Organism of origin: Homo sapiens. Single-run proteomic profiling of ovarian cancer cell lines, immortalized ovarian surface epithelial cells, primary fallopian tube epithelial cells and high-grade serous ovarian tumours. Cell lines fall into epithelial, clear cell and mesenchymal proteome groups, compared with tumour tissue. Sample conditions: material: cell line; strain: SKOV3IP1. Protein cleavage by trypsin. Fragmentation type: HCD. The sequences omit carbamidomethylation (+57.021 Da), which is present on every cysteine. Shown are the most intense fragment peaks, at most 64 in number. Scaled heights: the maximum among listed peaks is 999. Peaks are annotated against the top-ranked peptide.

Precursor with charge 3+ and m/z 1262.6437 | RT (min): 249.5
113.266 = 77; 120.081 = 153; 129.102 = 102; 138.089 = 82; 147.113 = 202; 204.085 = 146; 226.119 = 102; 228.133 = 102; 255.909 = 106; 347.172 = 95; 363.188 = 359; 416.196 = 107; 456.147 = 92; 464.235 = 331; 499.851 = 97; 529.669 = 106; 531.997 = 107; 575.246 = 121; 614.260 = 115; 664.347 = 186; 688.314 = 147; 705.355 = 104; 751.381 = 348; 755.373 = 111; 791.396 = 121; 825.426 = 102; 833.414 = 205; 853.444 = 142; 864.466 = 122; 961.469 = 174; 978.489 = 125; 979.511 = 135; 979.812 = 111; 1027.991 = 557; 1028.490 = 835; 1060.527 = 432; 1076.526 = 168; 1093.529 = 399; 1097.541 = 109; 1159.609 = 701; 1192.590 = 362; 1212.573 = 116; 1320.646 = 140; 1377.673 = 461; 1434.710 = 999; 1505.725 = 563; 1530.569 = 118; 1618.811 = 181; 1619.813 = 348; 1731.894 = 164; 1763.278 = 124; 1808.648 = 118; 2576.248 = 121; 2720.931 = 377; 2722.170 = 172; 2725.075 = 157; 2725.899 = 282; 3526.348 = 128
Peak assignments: y1 +K at 147.113, y3 +SE at 363.188, y4 +T at 464.235, y6 +SL at 664.347, y7 +S at 751.381, y8 +L at 864.466, y10 +DN at 1093.529, y11 +V at 1192.590, y12 +Q at 1320.646, y13 +G at 1377.673, y14 +G at 1434.710, y15 +A at 1505.725, y16 +L at 1618.811, y17 +I at 1731.894, b3 +VGA at 228.133, b7 at 705.355, b8 +Q at 833.414, b9 +Q at 961.469, b10 +V at 1060.527, b11 +V at 1159.609, y10-NH3 at 1076.526, b6-NH3 at 575.246, b25-H2O at 2576.248, a2 at 129.102, Imm-F at 120.081, y16 13C at 1619.813
Putative IDs:
#1 VGASNYLQQVVSTFSDMNIILAGGQVDNLSSLTSEK 99%
PTMs: none | Molecular formula: C163H265N43O58S | Calculated monoisotopic mass: 3784.8829 Da | Mass error: +7.0 ppm | Protein match: F-box only protein 22 (FBXO22, Q8NEZ5) | Precursor neutral mass: 3784.909 Da | Stretches of unproven order: V1-A3, S4-L7, S12-I19, D27-N28, S31-L32, S34-E35